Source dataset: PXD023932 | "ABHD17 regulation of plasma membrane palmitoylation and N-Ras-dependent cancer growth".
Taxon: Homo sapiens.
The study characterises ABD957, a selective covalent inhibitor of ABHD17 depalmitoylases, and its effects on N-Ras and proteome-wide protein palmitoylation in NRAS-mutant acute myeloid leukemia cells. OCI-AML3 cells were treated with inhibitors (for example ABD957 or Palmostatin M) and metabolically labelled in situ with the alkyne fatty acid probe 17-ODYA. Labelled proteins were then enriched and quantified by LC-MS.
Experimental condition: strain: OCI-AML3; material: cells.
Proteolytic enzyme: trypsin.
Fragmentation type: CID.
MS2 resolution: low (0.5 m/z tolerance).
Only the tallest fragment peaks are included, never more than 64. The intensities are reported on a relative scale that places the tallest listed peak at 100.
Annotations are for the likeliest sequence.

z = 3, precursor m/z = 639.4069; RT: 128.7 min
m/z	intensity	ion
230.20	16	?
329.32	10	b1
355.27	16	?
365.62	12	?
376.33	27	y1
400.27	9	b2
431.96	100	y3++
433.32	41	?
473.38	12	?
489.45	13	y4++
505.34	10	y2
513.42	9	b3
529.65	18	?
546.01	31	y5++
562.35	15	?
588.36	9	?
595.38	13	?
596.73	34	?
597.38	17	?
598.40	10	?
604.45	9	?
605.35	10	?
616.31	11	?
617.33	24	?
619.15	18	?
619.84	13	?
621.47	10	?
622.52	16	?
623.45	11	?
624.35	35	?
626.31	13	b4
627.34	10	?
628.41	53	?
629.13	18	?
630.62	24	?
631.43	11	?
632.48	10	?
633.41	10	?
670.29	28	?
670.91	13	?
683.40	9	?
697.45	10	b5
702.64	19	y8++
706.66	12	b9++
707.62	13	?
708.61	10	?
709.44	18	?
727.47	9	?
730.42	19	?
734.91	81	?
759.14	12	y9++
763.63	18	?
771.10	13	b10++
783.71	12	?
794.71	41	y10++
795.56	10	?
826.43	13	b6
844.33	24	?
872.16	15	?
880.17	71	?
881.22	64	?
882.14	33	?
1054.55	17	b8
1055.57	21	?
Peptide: [+229.1629]-VAILAELDK[+229.1629]EK[+229.1629]
Confidence: 0.99
Monoisotopic mass: 1915.1962 Da
Share of listed intensity explained: 27%
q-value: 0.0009
Order taken from the database: none